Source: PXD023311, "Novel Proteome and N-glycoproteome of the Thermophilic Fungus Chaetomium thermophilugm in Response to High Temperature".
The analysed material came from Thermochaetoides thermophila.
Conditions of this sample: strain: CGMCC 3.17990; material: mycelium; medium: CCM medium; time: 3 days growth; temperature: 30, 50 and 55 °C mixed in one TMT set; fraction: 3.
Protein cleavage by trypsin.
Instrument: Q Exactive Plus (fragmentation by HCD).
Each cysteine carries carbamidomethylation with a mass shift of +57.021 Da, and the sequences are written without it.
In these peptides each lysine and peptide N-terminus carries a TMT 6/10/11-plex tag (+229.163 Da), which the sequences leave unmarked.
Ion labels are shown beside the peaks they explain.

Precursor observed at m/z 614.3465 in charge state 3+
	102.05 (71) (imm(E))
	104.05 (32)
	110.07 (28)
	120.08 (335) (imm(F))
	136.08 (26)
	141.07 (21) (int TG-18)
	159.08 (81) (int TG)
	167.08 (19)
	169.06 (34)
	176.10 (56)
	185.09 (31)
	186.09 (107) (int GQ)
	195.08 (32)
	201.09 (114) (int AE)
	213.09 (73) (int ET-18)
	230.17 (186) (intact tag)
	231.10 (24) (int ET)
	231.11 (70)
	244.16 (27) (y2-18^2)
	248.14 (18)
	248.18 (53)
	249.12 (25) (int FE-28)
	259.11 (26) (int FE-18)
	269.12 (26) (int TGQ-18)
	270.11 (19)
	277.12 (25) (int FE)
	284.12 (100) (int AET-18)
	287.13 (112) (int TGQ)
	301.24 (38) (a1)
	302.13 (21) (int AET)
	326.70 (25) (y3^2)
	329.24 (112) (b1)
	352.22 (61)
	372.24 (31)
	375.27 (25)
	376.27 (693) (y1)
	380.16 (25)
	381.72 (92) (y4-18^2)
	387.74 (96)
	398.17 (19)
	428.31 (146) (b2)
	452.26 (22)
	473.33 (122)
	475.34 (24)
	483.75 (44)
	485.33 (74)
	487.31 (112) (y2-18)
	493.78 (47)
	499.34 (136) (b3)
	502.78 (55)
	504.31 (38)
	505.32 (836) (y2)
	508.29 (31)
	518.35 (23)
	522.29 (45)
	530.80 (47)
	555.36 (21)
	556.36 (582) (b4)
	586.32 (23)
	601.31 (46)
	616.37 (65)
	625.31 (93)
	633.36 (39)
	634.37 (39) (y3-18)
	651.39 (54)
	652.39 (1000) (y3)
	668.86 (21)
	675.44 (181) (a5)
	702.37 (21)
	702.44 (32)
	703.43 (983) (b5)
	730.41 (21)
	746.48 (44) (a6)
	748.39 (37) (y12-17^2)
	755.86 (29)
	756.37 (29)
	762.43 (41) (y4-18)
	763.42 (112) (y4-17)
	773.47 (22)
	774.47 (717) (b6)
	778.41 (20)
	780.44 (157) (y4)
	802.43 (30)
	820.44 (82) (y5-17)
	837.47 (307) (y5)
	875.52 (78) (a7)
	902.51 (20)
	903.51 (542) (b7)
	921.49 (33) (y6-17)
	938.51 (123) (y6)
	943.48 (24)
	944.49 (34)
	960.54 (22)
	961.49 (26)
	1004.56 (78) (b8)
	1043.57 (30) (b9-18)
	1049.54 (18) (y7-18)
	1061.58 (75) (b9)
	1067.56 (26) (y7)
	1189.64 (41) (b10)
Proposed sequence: VVAGFAETGQFEK
Posterior probability: 99%
Formula: C79[13C]8H135N17[15N]2O24
Calculated monoisotopic mass: 1840.0136 Da
Bond coverage: 12 of 12
Species: Chaetomium thermophilum
Neutral mass: 1840.018 Da
Residues whose order the peaks leave open: none